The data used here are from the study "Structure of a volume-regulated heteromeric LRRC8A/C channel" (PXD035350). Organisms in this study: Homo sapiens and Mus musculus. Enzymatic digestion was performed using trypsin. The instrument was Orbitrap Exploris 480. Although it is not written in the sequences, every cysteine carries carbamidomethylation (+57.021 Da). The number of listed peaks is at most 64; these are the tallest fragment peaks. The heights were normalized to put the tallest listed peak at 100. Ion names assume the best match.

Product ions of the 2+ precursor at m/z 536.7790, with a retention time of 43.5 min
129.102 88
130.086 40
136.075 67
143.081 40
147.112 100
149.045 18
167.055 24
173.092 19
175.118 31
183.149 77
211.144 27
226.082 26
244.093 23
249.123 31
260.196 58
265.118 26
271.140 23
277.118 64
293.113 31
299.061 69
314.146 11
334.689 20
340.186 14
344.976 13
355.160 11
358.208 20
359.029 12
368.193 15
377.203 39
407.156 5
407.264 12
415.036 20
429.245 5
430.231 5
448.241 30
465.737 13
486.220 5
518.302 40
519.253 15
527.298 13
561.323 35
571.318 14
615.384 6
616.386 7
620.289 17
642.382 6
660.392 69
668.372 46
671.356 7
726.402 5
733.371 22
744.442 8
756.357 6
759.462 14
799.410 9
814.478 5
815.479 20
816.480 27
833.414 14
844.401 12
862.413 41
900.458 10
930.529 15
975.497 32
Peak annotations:
y1: 147.112
y1-H2O: 129.102
a2: 183.149
y7: 862.413
y1-NH3: 130.086
y3: 377.203
y8: 975.497
b2: 211.144
y6: 733.371
y5: 620.289
b3: 340.186
y7-H2O: 844.401
int. EINE: 486.220
Rank 1: PLEINETEK - 99%
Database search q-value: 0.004
Neutral mass: 1071.543 Da